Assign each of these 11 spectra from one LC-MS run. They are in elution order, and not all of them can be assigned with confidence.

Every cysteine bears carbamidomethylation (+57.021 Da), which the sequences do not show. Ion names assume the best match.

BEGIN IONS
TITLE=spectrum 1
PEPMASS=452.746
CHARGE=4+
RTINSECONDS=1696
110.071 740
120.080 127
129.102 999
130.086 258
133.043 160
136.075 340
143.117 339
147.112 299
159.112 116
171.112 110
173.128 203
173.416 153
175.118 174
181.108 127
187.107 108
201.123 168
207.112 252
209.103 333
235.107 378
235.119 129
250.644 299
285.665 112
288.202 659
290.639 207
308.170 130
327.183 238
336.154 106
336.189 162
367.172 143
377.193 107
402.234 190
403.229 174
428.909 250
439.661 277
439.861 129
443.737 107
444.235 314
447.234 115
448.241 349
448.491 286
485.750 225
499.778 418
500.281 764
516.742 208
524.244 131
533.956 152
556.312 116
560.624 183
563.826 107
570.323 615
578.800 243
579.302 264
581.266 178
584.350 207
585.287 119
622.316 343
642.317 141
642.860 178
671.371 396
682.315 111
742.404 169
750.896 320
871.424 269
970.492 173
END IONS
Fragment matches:
129.102	y1-H2O
110.071	immonium H
499.778	y9++
448.241	parent-H2O++++
136.075	immonium Y
209.103	b2
750.896	y14++
147.112	y1
448.491	parent-NH3++++
130.086	y1-NH3
428.909	y12+++
642.860	y12++
581.266	b6
533.956	y15+++
524.244	b5
308.170	b3
181.108	a2
585.287	y5
682.315	b7
377.193	b4-H2O
563.826	y10++
Top candidate: HAVSEGTKAVTK[Methyl]YTSSK
Chance of being right: 75%
Lower-ranked matches: HAVSEGTK[Methyl]AVTKYTSSK (prob. 10%)
These differ only in where the modification sits.

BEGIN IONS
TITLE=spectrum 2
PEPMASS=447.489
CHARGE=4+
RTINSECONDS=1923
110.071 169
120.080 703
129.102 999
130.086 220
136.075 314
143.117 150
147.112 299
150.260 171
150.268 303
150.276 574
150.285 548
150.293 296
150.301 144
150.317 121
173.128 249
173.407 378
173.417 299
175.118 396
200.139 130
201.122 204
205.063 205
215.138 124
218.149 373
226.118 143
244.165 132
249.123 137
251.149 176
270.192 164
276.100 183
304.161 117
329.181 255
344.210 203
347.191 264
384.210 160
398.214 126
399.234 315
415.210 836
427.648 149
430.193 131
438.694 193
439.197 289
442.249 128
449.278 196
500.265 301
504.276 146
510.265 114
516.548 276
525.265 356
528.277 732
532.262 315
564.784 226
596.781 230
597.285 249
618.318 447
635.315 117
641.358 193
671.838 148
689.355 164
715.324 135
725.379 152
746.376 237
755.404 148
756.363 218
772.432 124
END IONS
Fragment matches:
129.102	y1-H2O
528.277	b4
218.149	y2
399.234	b3
147.112	y1
347.191	y3
329.181	y3-H2O
564.784	y11-H2O++
130.086	y1-NH3
201.122	y2-NH3
641.358	b5
270.192	b2
755.404	b6
715.324	y7-NH3
200.139	y2-H2O
442.249	b7++
510.265	b4-H2O
Top candidate: RIEELNKTANGN[Deamidated]VEAK
Chance of being right: 70%
Lower-ranked matches: RIEELNKTAN[Deamidated]GNVEAK (prob. 10%)
These differ only in where the modification sits.

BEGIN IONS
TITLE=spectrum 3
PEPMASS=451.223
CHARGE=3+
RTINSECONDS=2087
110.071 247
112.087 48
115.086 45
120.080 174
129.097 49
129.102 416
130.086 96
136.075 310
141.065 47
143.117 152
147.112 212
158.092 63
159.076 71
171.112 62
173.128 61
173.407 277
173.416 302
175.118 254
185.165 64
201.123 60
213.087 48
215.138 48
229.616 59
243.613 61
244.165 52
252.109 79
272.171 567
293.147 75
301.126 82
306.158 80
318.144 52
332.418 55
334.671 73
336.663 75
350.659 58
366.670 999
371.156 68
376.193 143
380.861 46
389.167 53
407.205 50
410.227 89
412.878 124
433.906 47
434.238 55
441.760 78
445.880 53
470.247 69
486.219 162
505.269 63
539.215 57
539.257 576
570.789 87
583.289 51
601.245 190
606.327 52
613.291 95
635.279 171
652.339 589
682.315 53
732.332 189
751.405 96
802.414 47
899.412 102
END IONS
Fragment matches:
652.339	y5
539.257	y4
136.075	immonium Y
175.118	y1
110.071	immonium H
601.245	b5
486.219	PHNH internal
376.193	y3
412.878	y10+++
751.405	y6
301.126	b5++
158.092	y1-NH3
350.659	b6++
389.167	HNH internal
407.205	b7++
112.087	immonium R-NH3
213.087	b2
Top candidate: DPHNHVLYSNR
Chance of being right: 99%
Calculated mass: 1350.6429 Da | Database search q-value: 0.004

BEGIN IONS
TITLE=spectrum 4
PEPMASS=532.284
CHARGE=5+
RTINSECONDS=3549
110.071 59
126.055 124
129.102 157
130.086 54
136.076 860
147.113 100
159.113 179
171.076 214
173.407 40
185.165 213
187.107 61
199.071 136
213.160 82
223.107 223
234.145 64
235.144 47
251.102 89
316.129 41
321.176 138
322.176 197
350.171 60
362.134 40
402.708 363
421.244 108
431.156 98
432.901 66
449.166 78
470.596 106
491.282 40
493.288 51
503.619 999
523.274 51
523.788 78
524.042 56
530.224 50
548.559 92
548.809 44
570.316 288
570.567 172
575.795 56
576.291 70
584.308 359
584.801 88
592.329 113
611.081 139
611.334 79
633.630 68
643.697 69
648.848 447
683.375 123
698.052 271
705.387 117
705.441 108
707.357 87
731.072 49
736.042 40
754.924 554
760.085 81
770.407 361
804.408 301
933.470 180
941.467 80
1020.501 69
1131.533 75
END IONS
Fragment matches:
503.619	y14+++
136.076	immonium Y
754.924	y14++
648.848	y12++
402.708	y8++
804.408	y8
223.107	SY-CO internal
185.165	VL-CO internal
129.102	y1-H2O
321.176	y3
199.071	b2-H2O
705.387	y13++
592.329	y6
470.596	y13+++
147.113	y1
251.102	SY internal
584.801	y11++
707.357	y7
213.160	VL internal
941.467	y9
449.166	b4-H2O
576.291	y11-NH3++
432.901	y12+++
234.145	y2
110.071	immonium H
575.795	y11-H2O++
130.086	y1-NH3
493.288	KQVH internal
362.134	b3-H2O
491.282	y5
Top candidate: ESYSIYIYKVLKQVHPDTGISSK as its M+2 isotope
Chance of being right: 90%
Calculated mass: 2654.3956 Da | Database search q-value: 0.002

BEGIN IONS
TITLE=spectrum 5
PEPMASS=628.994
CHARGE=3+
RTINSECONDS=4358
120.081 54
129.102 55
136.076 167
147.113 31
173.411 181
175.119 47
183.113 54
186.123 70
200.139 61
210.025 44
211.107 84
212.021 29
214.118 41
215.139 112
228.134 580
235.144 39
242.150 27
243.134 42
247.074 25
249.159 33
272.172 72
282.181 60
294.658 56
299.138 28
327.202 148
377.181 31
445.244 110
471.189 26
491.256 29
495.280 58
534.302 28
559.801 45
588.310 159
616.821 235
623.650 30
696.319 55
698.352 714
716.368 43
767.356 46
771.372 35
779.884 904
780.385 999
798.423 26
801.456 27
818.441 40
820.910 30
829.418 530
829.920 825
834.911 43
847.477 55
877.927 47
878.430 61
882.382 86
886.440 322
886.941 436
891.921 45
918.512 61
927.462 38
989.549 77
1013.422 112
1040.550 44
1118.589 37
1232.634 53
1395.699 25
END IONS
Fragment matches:
780.385	y13++ isotope
779.884	y13++
829.920	y14++ isotope
698.352	y12++
228.134	b2
829.418	y14++
886.941	y15++ isotope
886.440	y15++
616.821	y11++
136.076	immonium Y
327.202	b3
211.107	b2-NH3
989.549	y9
272.172	y2
186.123	y3++
878.430	y15-NH3++ isotope
200.139	a2
918.512	y8
495.280	y9++
847.477	y7
1232.634	y11
877.927	y15-NH3++
175.119	y1
559.801	y10++
214.118	NV internal
1118.589	y10
771.372	y13-NH3++
377.181	NVY internal
820.910	y14-NH3++
534.302	y4
1395.699	y12
Top candidate: INVYYNEAAGNK[Methyl]YVPR
Chance of being right: 85%
Calculated mass: 1883.9530 Da | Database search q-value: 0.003

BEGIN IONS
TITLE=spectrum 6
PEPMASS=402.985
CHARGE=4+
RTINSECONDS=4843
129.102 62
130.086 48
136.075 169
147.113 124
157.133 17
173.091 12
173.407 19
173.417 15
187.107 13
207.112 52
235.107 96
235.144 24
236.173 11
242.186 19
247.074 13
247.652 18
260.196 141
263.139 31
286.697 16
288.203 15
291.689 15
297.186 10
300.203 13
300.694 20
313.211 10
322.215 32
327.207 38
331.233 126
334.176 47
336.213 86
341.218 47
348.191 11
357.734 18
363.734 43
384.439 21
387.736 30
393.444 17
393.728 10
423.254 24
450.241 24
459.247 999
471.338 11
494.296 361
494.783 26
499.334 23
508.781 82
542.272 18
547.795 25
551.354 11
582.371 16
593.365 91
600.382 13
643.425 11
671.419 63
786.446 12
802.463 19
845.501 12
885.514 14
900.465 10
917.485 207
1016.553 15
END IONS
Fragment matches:
459.247	b8++
494.296	y4
917.485	b8
136.075	immonium Y
260.196	y2
331.233	y3
147.113	y1
235.107	YA internal
593.365	y5
336.213	b6++
508.781	b9++
671.419	b6
129.102	y1-H2O
207.112	YA-CO internal
130.086	y1-NH3
334.176	VYA internal
327.207	b6-H2O++
263.139	VY internal
235.144	VY-CO internal
450.241	b8-H2O++
499.334	b4
300.694	b5++
242.186	y2-H2O
802.463	b7
247.652	y4++
582.371	b5-H2O
291.689	b5-H2O++
1016.553	b9
247.074	MD internal
600.382	b5
173.091	TA internal
643.425	a6
348.191	YAL internal
471.338	a4
297.186	y5++
900.465	b8-NH3
Top candidate: RK[Methyl]TVTAMDVVYALK
Chance of being right: 65%
Lower-ranked matches: R[Methyl]KTVTAMDVVYALK (prob. 20%)
These differ only in where the modification sits.

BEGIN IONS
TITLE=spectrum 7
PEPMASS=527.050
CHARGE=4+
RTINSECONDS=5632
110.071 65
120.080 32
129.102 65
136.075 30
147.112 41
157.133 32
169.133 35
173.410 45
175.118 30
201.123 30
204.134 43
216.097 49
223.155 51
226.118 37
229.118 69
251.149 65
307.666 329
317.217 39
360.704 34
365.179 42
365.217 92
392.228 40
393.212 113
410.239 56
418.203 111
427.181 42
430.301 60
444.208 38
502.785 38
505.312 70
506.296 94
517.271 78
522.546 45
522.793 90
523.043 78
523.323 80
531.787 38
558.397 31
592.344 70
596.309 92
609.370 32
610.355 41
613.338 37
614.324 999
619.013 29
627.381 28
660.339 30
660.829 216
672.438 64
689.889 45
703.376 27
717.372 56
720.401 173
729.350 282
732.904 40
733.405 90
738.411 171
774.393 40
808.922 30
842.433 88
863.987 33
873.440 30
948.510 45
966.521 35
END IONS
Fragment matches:
660.829	b11++
596.309	b10++
522.793	parent-NH3++++
523.043	parent-NH3++++ isotope
129.102	y1-H2O
110.071	immonium H
251.149	b2
672.438	y6
430.301	y4
717.372	b12++
223.155	a2
522.546	parent-H2O++++
204.134	y2
147.112	y1
774.393	b13++
317.217	y3
531.787	b9++
863.987	y15++
558.397	y5
619.013	y16+++
Top candidate: HLQLAIRN[Deamidated]DEELNKLLGK
Chance of being right: 85%
Calculated mass: 2104.1641 Da

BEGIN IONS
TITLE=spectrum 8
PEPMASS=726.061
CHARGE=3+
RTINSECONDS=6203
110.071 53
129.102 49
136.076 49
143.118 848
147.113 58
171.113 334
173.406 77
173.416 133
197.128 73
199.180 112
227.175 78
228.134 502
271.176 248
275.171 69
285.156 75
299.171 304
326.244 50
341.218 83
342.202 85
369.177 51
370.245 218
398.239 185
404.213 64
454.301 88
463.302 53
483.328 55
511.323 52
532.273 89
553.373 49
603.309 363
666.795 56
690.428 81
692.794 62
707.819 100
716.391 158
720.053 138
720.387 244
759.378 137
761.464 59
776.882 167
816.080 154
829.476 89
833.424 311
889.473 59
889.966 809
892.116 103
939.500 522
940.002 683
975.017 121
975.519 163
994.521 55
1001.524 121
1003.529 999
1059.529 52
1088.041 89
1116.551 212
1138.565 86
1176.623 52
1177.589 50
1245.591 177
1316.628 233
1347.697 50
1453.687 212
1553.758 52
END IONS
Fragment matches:
1003.529	y19++
143.118	a2
889.966	y16++
940.002	y17++ isotope
939.500	y17++
228.134	b3
603.309	y5
171.113	b2
833.424	y15++
299.171	b4
271.176	a4
720.387	parent-NH3+++
1316.628	y12
370.245	a5
1116.551	y10
1453.687	y13
398.239	b5
1245.591	y11
776.882	y14++
975.519	y18++ isotope
716.391	y6
720.053	parent-H2O+++
1001.524	y9
975.017	y18++
199.180	IL-CO internal
829.476	y7
532.273	y4
342.202	DLI internal
341.218	LGAV internal
227.175	IL internal
275.171	y2
404.213	y3
147.113	y1
483.328	a6
994.521	y19-H2O++
110.071	immonium H
463.302	ILVH internal
511.323	b6
326.244	VIL internal
1347.697	b14
129.102	y1-H2O
Top candidate: GLGAVILVHAEN[Deamidated]GDLIAQEQK
Chance of being right: 99%
Calculated mass: 2175.1535 Da | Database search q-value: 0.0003

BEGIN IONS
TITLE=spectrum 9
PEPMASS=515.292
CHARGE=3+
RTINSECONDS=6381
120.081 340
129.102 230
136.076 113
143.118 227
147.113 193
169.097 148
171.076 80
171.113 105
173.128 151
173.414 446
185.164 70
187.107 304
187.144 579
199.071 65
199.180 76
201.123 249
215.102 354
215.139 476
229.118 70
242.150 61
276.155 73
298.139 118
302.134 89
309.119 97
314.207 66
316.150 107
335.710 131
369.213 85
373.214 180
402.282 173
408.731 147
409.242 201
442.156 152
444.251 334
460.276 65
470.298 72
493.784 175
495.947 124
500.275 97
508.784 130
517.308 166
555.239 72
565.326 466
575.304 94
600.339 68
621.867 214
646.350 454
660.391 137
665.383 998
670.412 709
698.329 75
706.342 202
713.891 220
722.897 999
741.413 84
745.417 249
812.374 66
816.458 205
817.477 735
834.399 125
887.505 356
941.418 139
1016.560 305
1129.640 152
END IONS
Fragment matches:
722.897	y12++
665.383	y11++
565.326	y9++
215.102	b2
1016.560	y8
187.107	a2
129.102	y1-H2O
713.891	y12-H2O++
621.867	y10++
147.113	y1
1129.640	y9
660.391	y5
508.784	y8++
298.139	DSL-H2O internal
316.150	DSL internal
500.275	y8-NH3++
302.134	b3
276.155	y2
314.207	SLL internal
Top candidate: VDSLLENLEK[Methyl]IEK
Chance of being right: 75%
Lower-ranked matches: VDSLLENLE[Methyl]KIEK (prob. 10%)
These differ only in where the modification sits.

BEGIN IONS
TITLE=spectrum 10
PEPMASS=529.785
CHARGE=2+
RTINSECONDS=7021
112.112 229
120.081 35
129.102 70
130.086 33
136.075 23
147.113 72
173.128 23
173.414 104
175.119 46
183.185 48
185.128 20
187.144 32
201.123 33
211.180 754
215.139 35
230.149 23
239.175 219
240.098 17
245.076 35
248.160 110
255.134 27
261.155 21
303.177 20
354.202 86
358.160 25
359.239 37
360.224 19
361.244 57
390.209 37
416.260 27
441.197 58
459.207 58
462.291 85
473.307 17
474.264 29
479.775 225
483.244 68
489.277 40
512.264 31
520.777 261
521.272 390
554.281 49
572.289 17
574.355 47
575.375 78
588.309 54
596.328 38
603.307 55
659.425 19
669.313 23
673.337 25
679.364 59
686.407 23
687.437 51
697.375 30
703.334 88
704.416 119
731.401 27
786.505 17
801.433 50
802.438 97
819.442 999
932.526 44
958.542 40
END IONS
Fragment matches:
521.272	parent-NH3++
520.777	parent-H2O++
802.438	y7
603.307	y5
175.119	y1
359.239	y3
474.264	y4
731.401	y6
240.098	b2-NH3
Top candidate: QQAKEDLAR
Chance of being right: 90%
Calculated mass: 1057.5516 Da | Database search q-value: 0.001

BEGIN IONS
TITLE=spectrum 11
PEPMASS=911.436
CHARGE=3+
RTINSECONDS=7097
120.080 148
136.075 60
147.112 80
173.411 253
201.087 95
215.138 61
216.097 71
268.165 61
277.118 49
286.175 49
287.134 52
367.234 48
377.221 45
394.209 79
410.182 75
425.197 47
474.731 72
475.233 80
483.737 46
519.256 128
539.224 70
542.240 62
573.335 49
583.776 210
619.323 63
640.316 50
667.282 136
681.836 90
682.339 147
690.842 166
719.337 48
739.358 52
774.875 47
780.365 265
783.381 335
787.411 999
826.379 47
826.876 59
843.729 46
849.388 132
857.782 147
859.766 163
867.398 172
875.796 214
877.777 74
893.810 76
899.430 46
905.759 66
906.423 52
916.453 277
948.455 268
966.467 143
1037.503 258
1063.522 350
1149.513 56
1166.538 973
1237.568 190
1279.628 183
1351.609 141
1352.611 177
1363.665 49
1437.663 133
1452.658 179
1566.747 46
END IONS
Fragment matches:
787.411	y7
1063.522	y9
916.453	y8
867.398	y15++
120.080	immonium F
147.112	y1
394.209	y7++
905.759	parent-NH3+++
619.323	y5
542.240	PANQM internal
136.075	immonium Y
826.876	b15-NH3++
826.379	b15-H2O++
899.430	y8-NH3
377.221	y3
Top candidate: AYHEQLSVAEIT[Dehydrated]NACFEPANQMVK
Chance of being right: 20%
Lower-ranked matches: AYHEQLSVAE[Dehydrated]ITNACFEPANQMVK (prob. 5%); AYHEQLS[Dehydrated]VAEITNACFEPANQMVK (prob. 5%); AYHE[Dehydrated]QLSVAEITNACFEPANQMVK (prob. 5%)
These differ only in where the modification sits.

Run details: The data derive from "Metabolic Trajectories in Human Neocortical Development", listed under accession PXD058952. Sample from Homo sapiens. The study maps metabolic rewiring during human neocortical development, following neocortex-derived neuroepithelial stem cells as they differentiate into neurons over four months with quantitative proteomics. Findings were checked in cerebro-cortical organoids and in a microdissected human neocortical specimen. Proteolysis: trypsin. Fragmentation: HCD; instrument: Orbitrap Fusion.